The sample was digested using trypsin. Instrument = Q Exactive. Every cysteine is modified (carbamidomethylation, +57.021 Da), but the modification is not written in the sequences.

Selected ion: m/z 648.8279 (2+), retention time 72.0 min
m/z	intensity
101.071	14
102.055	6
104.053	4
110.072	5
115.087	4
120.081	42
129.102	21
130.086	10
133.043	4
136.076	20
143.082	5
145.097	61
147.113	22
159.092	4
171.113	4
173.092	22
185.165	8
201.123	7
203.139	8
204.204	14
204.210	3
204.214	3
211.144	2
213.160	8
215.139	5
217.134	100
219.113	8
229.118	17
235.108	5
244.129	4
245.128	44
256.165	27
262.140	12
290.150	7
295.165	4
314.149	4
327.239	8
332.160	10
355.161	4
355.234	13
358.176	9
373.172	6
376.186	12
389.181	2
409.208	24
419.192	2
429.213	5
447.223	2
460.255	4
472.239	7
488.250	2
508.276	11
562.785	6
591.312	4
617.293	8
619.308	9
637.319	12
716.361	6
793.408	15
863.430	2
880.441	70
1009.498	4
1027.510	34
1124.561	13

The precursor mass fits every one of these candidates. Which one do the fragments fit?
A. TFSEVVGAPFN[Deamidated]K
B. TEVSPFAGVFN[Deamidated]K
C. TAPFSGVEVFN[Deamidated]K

Final answer: C, TAPFSGVEVFN[Deamidated]K. Matched b and y ions stand at 3 for A, 5 for B and 11 for C.

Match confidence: 0.99
Assigned peaks: 102.06 = immonium E, 120.08 = immonium F, 129.10 = y1-18, 130.09 = y1-17, 145.10 = a2, 147.11 = y1, 173.09 = b2, 201.12 = int. VE-28, 217.13 = int. PF-28, 229.12 = int. VE, 235.11 = int. FS, 244.13 = y2-18, 245.13 = int. PF, 262.14 = y2, 314.15 = int. PFS-18, 332.16 = int. PFS, 358.18 = int. EVF-18, 373.17 = int. SGVE, 376.19 = int. EVF, 389.18 = int. PFSG, 409.21 = y3, 488.25 = int. PFSGV, 508.28 = y4, 562.79 = y10^2, 617.29 = int. PFSGVE, 619.31 = y5-18, 637.32 = y5, 793.41 = y7, 880.44 = y8, 1009.50 = y9-18, 1027.51 = y9, 1124.56 = y10